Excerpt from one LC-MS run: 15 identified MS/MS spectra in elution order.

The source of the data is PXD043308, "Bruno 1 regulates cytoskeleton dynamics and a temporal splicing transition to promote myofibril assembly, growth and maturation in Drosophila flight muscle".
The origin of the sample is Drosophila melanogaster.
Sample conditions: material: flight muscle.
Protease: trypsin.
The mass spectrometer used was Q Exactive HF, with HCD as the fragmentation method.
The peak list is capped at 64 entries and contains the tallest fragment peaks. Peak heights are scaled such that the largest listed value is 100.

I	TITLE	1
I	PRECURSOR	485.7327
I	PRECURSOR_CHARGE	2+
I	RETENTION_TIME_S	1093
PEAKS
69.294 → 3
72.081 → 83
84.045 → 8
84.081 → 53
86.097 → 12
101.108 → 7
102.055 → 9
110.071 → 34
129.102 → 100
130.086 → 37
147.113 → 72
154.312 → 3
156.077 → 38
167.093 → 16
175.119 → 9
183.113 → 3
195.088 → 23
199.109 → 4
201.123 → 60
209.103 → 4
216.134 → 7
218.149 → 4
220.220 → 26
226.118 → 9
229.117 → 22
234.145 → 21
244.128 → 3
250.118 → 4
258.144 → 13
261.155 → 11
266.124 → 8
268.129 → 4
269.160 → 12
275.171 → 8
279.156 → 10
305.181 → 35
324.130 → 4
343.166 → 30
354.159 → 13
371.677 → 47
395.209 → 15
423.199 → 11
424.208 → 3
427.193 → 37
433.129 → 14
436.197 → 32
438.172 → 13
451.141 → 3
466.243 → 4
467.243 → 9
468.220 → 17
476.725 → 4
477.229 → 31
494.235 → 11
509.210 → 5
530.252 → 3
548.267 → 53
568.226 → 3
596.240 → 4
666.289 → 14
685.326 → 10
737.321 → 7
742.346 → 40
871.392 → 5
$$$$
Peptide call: VEGHAGDASK
Probability correct: 99%
Close rivals: nothing close
Calculated mass: 969.4516 Da; Share of listed intensity explained: 79%; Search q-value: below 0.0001; Residues whose order the peaks leave open: G6-D7
Fragment ions: 72.081: V immonium, 84.045: E-H2O immonium, 84.081: K-NH3 immonium, 101.108: K immonium, 102.055: E immonium, 110.071: H immonium, 129.102: y1-H2O, 130.086: y1-NH3, 147.113: y1, 167.093: int GH-CO, 195.088: int GH, 201.123: a2, 209.103: int HA, 216.134: y2-H2O, 229.117: b2, 234.145: y2, 258.144: a3, 266.124: y6-NH3²⁺, 268.129: b3-H2O, 305.181: y3, 324.130: int EGH, 343.166: y7²⁺, 371.677: y8²⁺, 423.199: b4, 427.193: y9-H2O²⁺, 436.197: y9²⁺, 466.243: a5, 476.725: parent-H2O²⁺, 477.229: y5, 494.235: b5, 530.252: y6-H2O, 548.267: y6, 666.289: b7, 685.326: y7, 737.321: b8, 742.346: y8, 871.392: y9

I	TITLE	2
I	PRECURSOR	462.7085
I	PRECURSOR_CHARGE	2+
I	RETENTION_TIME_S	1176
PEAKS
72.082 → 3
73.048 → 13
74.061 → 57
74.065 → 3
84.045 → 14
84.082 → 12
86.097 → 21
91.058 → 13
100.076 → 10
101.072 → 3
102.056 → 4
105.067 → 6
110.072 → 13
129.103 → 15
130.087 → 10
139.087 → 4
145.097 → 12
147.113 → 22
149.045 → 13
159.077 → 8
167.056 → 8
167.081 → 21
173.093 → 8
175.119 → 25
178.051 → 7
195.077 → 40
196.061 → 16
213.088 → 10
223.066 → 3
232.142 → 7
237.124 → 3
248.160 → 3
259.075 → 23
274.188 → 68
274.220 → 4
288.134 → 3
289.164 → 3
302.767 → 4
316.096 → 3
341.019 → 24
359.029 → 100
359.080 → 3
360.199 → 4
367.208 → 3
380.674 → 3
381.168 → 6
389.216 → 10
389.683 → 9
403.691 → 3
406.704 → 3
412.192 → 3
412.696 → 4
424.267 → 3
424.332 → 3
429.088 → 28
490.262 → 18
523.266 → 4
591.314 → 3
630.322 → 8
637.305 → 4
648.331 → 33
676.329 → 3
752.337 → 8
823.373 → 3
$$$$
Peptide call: EM[Oxidation]GTTDVR
Probability correct: 99%
Close rivals: nothing close
Calculated mass: 923.4018 Da; Share of listed intensity explained: 35%; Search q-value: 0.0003; Residues whose order the peaks leave open: E1-M2
Fragment ions: 72.082: V immonium, 74.061: T immonium, 84.045: E-H2O immonium, 102.056: a1, 175.119: y1, 213.088: b2-CH4SO, 237.124: y4-NH3²⁺, 259.075: b2-H2O, 274.188: y2, 316.096: b3-H2O, 389.216: y3, 490.262: y4, 591.314: y5, 630.322: y6-H2O, 648.331: y6

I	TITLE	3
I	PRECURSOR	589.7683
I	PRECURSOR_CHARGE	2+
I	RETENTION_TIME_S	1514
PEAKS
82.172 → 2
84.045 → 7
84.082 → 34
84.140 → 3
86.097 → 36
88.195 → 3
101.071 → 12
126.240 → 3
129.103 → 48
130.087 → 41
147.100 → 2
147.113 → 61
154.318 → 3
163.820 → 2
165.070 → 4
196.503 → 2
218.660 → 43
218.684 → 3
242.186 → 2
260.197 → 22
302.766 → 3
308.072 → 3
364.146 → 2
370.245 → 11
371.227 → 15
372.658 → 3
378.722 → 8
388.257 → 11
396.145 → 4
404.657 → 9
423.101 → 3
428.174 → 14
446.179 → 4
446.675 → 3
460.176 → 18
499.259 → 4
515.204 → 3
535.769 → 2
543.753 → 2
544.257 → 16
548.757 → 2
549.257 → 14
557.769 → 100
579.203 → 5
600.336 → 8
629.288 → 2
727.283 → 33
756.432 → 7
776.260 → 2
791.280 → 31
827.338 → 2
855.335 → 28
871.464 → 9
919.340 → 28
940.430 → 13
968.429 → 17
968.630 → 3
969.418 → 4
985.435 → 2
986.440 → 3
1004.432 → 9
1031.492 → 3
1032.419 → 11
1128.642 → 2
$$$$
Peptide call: M[Oxidation]C[Carbamidomethyl]DRPDQLK
Probability correct: 99%
Close rivals: nothing close
Calculated mass: 1177.5220 Da; Share of listed intensity explained: 74%; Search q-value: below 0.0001; Residues whose order the peaks leave open: P5-D6
Fragment ions: 84.045: Q-NH3 immonium, 84.082: K-NH3 immonium, 86.097: L/I immonium, 101.071: Q immonium, 129.103: y1-H2O, 130.087: y1-NH3, 147.113: y1, 242.186: y2-H2O, 260.197: y2, 308.072: b2, 370.245: y3-H2O, 371.227: y3-NH3, 378.722: y6²⁺, 388.257: y3, 396.145: b6²⁺, 423.101: b3, 460.176: b7²⁺, 515.204: b4-CH4SO, 557.769: parent-CH4SO²⁺, 579.203: b4, 600.336: y5, 727.283: b6-CH4SO, 756.432: y6, 791.280: b6, 871.464: y7, 919.340: b7, 968.429: b8-CH4SO, 1004.432: a8, 1031.492: y8, 1032.419: b8

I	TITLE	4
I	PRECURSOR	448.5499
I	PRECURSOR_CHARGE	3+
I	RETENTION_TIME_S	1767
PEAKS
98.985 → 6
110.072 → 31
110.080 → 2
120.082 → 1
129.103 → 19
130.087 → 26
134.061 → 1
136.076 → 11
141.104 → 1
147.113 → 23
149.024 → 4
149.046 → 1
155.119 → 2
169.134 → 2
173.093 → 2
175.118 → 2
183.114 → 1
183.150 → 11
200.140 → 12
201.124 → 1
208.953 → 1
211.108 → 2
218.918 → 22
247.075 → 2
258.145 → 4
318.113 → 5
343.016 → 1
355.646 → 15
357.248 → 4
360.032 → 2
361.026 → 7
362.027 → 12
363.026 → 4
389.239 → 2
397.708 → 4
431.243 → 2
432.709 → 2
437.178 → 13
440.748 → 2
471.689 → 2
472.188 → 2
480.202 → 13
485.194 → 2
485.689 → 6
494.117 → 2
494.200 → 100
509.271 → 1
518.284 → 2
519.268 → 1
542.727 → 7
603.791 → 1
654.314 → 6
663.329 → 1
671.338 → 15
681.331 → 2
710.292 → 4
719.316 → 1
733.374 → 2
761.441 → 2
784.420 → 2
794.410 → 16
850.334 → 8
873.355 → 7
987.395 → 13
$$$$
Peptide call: HGDREDYNPIK
Probability correct: 99%
Close rivals: nothing close
Calculated mass: 1342.6266 Da; Share of listed intensity explained: 58%; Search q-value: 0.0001; Residues whose order the peaks leave open: G2-D6
Fragment ions: 110.072: H immonium, 129.103: y1-H2O, 130.087: y1-NH3, 136.076: Y immonium, 147.113: y1, 355.646: b6²⁺, 357.248: y3, 437.178: b7²⁺, 485.194: b8-H2O²⁺, 485.689: b8-NH3²⁺, 494.200: b8²⁺, 542.727: b9²⁺, 603.791: y10²⁺, 710.292: b6, 873.355: b7, 987.395: b8

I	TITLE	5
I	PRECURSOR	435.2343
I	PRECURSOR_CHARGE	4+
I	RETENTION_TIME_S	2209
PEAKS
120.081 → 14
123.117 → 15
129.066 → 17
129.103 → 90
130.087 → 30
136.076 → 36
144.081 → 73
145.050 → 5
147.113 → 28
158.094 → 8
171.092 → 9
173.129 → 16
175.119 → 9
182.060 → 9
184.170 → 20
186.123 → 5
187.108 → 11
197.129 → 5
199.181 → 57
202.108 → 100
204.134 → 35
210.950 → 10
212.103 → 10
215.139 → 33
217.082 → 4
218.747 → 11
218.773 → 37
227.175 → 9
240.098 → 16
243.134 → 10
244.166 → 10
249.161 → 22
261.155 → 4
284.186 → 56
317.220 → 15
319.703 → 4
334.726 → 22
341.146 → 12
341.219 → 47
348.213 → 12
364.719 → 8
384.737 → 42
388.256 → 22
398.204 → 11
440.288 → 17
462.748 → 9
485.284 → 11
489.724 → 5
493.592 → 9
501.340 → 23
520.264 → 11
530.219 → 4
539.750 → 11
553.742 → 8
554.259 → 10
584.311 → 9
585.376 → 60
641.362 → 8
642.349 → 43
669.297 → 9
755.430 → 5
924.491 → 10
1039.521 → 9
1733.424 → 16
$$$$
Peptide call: LEQTVKDNDGHLALGK
Probability correct: 99%
Close rivals: nothing close
Calculated mass: 1736.9057 Da; Share of listed intensity explained: 28%; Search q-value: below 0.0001; Residues whose order the peaks leave open: L1-E2, Q3-V5, N8-D9
Fragment ions: 129.103: y1-H2O, 130.087: y1-NH3, 147.113: y1, 186.123: y2-H2O, 187.108: y2-NH3, 204.134: y2, 215.139: a2, 243.134: b2, 317.220: y3, 319.703: y6²⁺, 348.213: y7²⁺, 388.256: y4, 462.748: y9²⁺, 501.340: y5, 520.264: y10²⁺, 584.311: y11²⁺, 924.491: y9, 1039.521: y10

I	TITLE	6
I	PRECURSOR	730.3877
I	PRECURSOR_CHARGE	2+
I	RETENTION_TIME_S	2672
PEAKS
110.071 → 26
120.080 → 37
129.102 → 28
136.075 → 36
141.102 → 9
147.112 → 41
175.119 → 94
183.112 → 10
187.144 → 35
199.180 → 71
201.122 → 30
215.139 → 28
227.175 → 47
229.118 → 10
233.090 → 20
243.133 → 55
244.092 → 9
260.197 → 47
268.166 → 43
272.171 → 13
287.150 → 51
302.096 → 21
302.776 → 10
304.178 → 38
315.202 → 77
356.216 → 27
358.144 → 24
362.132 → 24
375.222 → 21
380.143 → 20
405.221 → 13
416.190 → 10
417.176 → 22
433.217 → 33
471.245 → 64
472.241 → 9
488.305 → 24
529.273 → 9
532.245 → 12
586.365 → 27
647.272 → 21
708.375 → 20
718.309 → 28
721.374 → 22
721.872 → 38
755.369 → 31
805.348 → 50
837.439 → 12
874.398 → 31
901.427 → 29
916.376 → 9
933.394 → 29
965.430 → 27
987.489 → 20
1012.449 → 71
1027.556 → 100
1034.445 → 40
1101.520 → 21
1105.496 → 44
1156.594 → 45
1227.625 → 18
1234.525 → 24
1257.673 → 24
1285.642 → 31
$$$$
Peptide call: FREPTNEINALR
Probability correct: 99%
Close rivals: nothing close
Calculated mass: 1458.7579 Da; Share of listed intensity explained: 30%; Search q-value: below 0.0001; Residues whose order the peaks leave open: F1-R2, P4-E7, A10-L11
Fragment ions: 120.080: F immonium, 175.119: y1, 287.150: b2-NH3, 304.178: b2, 405.221: a3, 416.190: b3-NH3, 433.217: b3, 586.365: y5, 721.374: parent-H2O²⁺, 721.872: parent-NH3²⁺, 874.398: b7, 987.489: b8, 1027.556: y9, 1101.520: b9, 1156.594: y10, 1285.642: b11
Probable second peptide in the scan: LLEATQSADENNR, 2+, precursor 730.85. Ions: 227.175: b2, 356.216: b3, 532.245: y4, 647.272: y5, 718.309: y6, 933.394: y8, 1034.445: y9, 1234.525: y11

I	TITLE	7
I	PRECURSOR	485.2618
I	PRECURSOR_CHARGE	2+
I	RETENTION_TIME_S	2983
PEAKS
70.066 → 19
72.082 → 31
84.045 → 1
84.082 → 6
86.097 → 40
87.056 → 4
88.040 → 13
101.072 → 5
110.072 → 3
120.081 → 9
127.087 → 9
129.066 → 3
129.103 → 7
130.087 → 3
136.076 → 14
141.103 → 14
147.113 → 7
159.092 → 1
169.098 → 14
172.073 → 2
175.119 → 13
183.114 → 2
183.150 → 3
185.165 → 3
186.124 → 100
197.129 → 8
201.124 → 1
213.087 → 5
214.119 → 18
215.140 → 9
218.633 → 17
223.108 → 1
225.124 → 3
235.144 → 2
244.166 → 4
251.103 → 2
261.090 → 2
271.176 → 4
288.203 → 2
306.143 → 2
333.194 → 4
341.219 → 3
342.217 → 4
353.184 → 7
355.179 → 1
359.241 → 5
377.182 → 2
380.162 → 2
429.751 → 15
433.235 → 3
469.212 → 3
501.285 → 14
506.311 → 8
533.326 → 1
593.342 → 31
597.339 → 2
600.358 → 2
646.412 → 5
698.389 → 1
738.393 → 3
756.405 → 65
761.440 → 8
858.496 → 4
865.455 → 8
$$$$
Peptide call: NVYSFAIR
Probability correct: 99%
Close rivals: nothing close
Calculated mass: 968.5080 Da; Share of listed intensity explained: 59%; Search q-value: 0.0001; Residues whose order the peaks leave open: N1-V2
Fragment ions: 72.082: V immonium, 86.097: L/I immonium, 87.056: a1, 120.081: F immonium, 136.076: Y immonium, 175.119: y1, 186.124: a2, 214.119: b2, 223.108: int YS-CO, 251.103: int YS, 271.176: y2-NH3, 288.203: y2, 306.143: int SFA, 342.217: y3-NH3, 359.241: y3, 377.182: b3, 469.212: int YSFA, 506.311: y4, 593.342: y5, 738.393: y6-H2O, 756.405: y6

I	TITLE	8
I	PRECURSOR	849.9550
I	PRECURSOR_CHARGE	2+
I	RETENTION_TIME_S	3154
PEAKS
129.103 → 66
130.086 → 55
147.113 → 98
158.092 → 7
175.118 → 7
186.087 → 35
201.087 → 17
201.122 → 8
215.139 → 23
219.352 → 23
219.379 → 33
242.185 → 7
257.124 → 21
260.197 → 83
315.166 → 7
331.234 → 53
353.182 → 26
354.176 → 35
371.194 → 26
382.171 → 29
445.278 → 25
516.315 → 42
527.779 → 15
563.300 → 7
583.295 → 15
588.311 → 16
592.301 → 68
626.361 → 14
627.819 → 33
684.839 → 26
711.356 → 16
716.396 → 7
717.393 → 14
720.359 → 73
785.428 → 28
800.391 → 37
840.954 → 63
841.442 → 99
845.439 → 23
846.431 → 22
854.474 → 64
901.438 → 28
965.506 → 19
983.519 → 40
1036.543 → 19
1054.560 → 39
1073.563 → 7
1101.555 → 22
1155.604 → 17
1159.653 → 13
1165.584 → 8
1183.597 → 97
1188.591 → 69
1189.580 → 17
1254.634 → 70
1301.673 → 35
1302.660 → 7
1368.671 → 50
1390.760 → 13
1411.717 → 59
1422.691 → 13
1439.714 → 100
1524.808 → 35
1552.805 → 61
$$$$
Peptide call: ELQVRLDEAEANALK
Probability correct: 99%
Close rivals: nothing close
Calculated mass: 1697.8948 Da; Share of listed intensity explained: 80%; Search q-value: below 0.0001; Residues whose order the peaks leave open: L2-Q3, V4-R5, L6-D7
Fragment ions: 129.103: y1-H2O, 130.086: y1-NH3, 147.113: y1, 158.092: int AN-CO, 186.087: int AN, 201.087: int EA, 215.139: a2, 242.185: y2-H2O, 257.124: int ANA, 260.197: y2, 331.234: y3, 353.182: b3-H2O, 371.194: b3, 445.278: y4, 516.315: y5, 527.779: b9²⁺, 583.295: b10-H2O²⁺, 592.301: b10²⁺, 626.361: b5, 627.819: b11²⁺, 684.839: b12²⁺, 711.356: b13-H2O²⁺, 716.396: y7, 720.359: b13²⁺, 785.428: y14²⁺, 840.954: parent-H2O²⁺, 841.442: parent-NH3²⁺, 845.439: y8, 854.474: b7, 965.506: b8-H2O, 983.519: b8, 1036.543: b9-H2O, 1054.560: b9, 1155.604: a10, 1165.584: b10-H2O, 1183.597: b10, 1254.634: b11, 1368.671: b12, 1411.717: a13, 1422.691: b13-NH3, 1439.714: b13, 1524.808: a14, 1552.805: b14

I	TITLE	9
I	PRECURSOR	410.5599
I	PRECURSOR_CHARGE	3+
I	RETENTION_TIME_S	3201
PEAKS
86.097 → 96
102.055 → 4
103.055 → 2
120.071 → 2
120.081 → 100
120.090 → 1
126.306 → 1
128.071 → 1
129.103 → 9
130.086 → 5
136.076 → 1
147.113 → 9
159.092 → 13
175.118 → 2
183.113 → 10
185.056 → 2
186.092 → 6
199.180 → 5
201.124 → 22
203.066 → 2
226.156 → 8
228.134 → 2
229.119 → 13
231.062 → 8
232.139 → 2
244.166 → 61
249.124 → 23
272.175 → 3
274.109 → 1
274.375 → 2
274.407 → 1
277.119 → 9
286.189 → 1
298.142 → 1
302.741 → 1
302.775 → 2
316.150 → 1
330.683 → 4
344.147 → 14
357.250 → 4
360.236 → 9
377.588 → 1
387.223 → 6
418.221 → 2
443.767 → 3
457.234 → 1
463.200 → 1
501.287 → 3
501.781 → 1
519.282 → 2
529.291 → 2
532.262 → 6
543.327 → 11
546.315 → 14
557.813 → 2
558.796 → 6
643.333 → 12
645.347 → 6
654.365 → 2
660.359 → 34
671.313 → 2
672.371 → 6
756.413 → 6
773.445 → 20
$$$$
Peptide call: LDDLLNWGRK
Probability correct: 99%
Close rivals: nothing close
Calculated mass: 1228.6564 Da; Share of listed intensity explained: 51%; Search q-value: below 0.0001; Residues whose order the peaks leave open: G8-R9
Fragment ions: 86.097: L/I immonium, 129.103: y1-H2O, 130.086: y1-NH3, 147.113: y1, 159.092: W immonium, 201.124: a2, 203.066: int DD-CO, 228.134: int LN, 229.119: b2, 231.062: int DD, 286.189: y2-NH3, 316.150: a3, 330.683: y5²⁺, 344.147: b3, 360.236: y3, 387.223: y6²⁺, 443.767: y7²⁺, 457.234: b4, 501.287: y8²⁺, 529.291: y4-NH3, 546.315: y4, 558.796: y9²⁺, 643.333: y5-NH3, 660.359: y5, 756.413: y6-NH3, 773.445: y6

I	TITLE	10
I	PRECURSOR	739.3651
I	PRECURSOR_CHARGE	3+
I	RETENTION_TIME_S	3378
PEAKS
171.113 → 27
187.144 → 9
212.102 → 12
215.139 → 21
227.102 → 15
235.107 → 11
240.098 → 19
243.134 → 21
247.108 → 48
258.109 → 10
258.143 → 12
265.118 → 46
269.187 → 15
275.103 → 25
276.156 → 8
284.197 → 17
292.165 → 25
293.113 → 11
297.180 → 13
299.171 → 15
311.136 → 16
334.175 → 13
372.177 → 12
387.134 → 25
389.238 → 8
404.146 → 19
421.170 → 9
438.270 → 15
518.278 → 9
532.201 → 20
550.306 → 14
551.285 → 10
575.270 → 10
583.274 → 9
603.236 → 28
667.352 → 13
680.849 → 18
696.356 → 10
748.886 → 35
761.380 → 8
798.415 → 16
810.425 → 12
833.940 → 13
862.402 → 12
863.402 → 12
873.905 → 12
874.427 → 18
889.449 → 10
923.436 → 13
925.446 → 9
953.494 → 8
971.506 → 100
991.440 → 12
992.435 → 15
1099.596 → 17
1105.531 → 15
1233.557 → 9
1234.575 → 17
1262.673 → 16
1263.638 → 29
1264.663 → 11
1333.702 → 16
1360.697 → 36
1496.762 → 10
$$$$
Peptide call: EYEQAVYAYKPNIEELEK
Probability correct: 99%
Close rivals: nothing close
Calculated mass: 2215.0685 Da; Share of listed intensity explained: 60%; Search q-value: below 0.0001; Residues whose order the peaks leave open: E1-Y2, E3-Q4, P11-E14, E17-K18
Fragment ions: 171.113: int AV, 212.102: int PN, 215.139: int IE-CO, 235.107: int YA, 240.098: int EQ-H2O, 243.134: int IE, 258.109: int EQ, 258.143: y2-H2O, 265.118: a2, 275.103: b2-H2O, 276.156: y2, 292.165: int YK, 293.113: b2, 299.171: int QAV, 334.175: int AVY, 372.177: int IEE, 389.238: y3, 404.146: b3-H2O, 421.170: int YEQ, 518.278: y4, 532.201: b4-H2O, 550.306: y9²⁺, 583.274: int PNIEE, 603.236: b5-H2O, 667.352: y11²⁺, 696.356: int PNIEEL, 748.886: y12²⁺, 798.415: y13²⁺, 833.940: y14²⁺, 889.449: y15-NH3²⁺, 953.494: y8-H2O, 971.506: y8, 1099.596: y9, 1262.673: y10, 1333.702: y11, 1496.762: y12

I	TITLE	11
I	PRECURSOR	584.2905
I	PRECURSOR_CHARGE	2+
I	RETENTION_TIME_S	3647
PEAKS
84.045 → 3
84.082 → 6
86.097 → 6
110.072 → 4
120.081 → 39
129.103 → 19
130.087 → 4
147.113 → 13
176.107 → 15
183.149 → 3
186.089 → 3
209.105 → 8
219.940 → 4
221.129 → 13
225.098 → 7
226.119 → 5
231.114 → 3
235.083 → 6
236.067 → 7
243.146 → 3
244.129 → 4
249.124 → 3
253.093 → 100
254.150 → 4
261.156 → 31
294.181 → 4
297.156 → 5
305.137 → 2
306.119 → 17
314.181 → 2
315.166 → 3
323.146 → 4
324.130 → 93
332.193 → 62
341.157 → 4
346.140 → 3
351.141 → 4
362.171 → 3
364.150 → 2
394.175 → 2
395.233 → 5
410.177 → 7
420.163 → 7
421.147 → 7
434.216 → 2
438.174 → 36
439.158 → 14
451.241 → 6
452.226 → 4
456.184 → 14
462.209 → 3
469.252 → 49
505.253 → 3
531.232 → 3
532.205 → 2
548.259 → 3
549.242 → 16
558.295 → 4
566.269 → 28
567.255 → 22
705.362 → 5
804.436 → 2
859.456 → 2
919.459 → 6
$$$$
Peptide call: FTDVFYTFK
Probability correct: 90%
Close rivals: nothing close
Calculated mass: 1166.5648 Da; Share of listed intensity explained: 17%; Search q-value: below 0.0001; Residues whose order the peaks leave open: F1-T2
Fragment ions: 84.082: K-NH3 immonium, 120.081: F immonium, 129.103: y1-H2O, 130.087: y1-NH3, 147.113: y1, 221.129: a2, 231.114: b2-H2O, 249.124: b2, 294.181: y2, 346.140: b3-H2O, 364.150: b3, 395.233: y3, 558.295: y4, 705.362: y5, 804.436: y6, 919.459: y7

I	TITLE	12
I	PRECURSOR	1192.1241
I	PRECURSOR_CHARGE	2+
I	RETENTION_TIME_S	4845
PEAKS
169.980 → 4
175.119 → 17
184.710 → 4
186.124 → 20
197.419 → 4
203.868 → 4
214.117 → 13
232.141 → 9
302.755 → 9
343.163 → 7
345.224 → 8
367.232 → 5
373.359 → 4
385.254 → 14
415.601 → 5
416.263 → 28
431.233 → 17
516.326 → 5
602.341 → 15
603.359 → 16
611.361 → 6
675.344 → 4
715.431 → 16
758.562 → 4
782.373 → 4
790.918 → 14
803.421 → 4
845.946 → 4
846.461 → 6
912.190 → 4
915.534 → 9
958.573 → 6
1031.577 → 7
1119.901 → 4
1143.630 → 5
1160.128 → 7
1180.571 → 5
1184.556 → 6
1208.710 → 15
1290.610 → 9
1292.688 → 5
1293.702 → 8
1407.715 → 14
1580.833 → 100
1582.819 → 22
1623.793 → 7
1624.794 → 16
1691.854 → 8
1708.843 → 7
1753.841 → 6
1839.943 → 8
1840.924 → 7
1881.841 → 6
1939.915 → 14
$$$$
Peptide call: GILM[Oxidation]LMQPC[Carbamidomethyl]DHIIEIAFPLR
Probability correct: 90%
Close rivals: nothing close
Calculated mass: 2382.2262 Da; Share of listed intensity explained: 43%; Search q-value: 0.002; Residues whose order the peaks leave open: G1-M4, P8-D10, H11-I12, I13-I15, A16-F17, P18-L19
Fragment ions: 175.119: y1, 367.232: b4-CH4SO, 385.254: y3, 431.233: b4, 603.359: y5, 611.361: b6-CH4SO, 675.344: b6, 790.918: y13²⁺, 803.421: b7, 845.946: y14-H2O²⁺, 958.573: y8, 1160.128: parent-CH4SO²⁺, 1208.710: y10, 1580.833: y13, 1691.854: y14-NH3, 1839.943: y15

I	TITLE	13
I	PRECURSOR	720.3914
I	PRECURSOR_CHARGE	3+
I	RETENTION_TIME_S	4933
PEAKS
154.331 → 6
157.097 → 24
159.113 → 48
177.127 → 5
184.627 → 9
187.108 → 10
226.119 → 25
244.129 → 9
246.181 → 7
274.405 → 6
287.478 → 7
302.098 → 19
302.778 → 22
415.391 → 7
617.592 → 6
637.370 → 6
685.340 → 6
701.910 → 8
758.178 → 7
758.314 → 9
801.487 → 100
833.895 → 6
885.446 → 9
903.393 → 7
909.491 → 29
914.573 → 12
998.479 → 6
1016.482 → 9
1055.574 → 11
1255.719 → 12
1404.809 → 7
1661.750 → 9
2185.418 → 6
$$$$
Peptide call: GVSVDDALFGFHLPPFITVK
Probability correct: 90%
Close rivals: nothing close
Calculated mass: 2158.1463 Da; Share of listed intensity explained: 57%; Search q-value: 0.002; Residues whose order the peaks leave open: G1-V2, V4-F9, G10-H12, P14-T18, V19-K20
Fragment ions: 157.097: b2, 159.113: int VS-CO, 187.108: int VS, 226.119: b3-H2O, 244.129: b3, 246.181: y2, 302.098: int DDA, 801.487: y7, 914.573: y8, 1255.719: y11

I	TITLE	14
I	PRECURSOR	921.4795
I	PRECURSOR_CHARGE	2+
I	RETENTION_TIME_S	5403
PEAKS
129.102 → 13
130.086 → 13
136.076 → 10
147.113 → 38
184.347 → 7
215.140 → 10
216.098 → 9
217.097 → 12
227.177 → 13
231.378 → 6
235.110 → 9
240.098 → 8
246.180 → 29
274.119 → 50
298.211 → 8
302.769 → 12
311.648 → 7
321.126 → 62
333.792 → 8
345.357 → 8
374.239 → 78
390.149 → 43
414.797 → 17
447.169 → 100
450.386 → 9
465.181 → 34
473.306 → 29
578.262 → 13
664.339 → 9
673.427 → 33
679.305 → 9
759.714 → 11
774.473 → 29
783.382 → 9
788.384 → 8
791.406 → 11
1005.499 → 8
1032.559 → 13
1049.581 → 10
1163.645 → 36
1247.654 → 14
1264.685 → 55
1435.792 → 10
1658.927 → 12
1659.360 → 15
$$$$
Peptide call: [Acetyl]-MFSGLTNQFTSLVGAVK
Probability correct: 99%
Close rivals: nothing close
Calculated mass: 1840.9393 Da; Share of listed intensity explained: 73%; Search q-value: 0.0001; Residues whose order the peaks leave open: M1-F2, S3-G4, Q8-F9, S11-L12, G14-A15
Fragment ions: 129.102: y1-H2O, 130.086: y1-NH3, 147.113: y1, 215.140: int LT, 216.098: int TN, 217.097: int FS-H2O, 235.110: int FS, 246.180: y2, 321.126: b2, 374.239: y4, 390.149: b3-H2O, 447.169: b4-H2O, 465.181: b4, 473.306: y5, 578.262: b5, 673.427: y7, 679.305: b6, 774.473: y8, 1032.559: y10-NH3, 1049.581: y10, 1163.645: y11, 1247.654: y12-NH3, 1264.685: y12

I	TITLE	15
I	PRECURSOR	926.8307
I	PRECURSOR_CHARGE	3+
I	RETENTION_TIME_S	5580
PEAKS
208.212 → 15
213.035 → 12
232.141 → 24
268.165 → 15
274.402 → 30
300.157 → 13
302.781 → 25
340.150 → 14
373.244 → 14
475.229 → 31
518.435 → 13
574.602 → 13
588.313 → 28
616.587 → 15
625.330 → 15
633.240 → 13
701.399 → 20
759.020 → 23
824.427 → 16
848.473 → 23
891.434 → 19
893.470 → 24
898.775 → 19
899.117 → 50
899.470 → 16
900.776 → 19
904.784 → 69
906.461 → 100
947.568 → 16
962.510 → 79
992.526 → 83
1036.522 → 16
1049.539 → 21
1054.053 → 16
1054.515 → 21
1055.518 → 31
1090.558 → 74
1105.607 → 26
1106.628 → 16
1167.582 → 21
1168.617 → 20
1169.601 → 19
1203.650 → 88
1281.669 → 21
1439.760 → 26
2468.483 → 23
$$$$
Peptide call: LPPVEVEEVLGEANVLQNFLINEGR
Probability correct: 90%
Close rivals: nothing close
Calculated mass: 2777.4600 Da; Share of listed intensity explained: 39%; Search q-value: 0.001; Residues whose order the peaks leave open: L1-E8, G11-V15, N22-E23, G24-R25
Fragment ions: 232.141: y2, 300.157: int LGE, 475.229: y4, 588.313: y5, 701.399: y6, 848.473: y7, 893.470: b8, 962.510: y8, 992.526: b9, 1090.558: y9, 1105.607: b10, 1203.650: y10